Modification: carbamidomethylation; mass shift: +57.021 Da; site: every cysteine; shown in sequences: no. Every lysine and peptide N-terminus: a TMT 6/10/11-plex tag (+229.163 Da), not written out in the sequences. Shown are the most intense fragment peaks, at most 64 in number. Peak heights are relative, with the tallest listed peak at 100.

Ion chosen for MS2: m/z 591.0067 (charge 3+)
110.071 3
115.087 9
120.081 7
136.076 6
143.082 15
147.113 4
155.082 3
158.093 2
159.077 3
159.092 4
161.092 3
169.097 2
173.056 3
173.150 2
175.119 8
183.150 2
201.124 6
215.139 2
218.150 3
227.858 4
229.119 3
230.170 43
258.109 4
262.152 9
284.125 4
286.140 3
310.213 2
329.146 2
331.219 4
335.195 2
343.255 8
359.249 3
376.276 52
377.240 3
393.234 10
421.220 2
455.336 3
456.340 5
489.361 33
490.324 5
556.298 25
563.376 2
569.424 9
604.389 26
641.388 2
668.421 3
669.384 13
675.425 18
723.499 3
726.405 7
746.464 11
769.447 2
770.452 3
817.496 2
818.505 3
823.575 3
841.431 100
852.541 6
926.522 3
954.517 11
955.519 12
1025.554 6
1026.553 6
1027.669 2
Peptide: YYIGDLAAADIK
P(correct): 99%
Backbone bonds with an ion: 11 of 11
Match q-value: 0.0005
Observed mass: 1769.998 Da
Order not fixed by the main ion series: none
Matched peaks:
- int. AA-CO, 115.087
- Imm-Y, 136.076
- int. AA, 143.082
- int. GD, 173.056
- int. DL-CO, 201.124
- int. DL, 229.119
- intact tag, 230.170
- int. AAD, 258.109
- int. IGD, 286.140
- int. AAAD, 329.146
- y1-NH3, 359.249
- y1, 376.276
- b1, 393.234
- y2, 489.361
- b2, 556.298
- y3, 604.389
- a3, 641.388
- b3, 669.384
- y4, 675.425
- b4, 726.405
- y5, 746.464
- y6, 817.496
- b5, 841.431
- a6, 926.522
- b6, 954.517
- b6 13C, 955.519
- b7, 1025.554
- b7 13C, 1026.553

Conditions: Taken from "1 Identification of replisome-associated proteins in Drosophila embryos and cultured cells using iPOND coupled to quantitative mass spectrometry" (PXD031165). Sample: Drosophila melanogaster. Sample conditions: extract: iPOND streptavidin pull-down of EdU-labelled nascent chromatin; multiplexed conditions: EdU pulse and thymidine chase replicates. The protease here was trypsin. The experiment used HCD for fragmentation.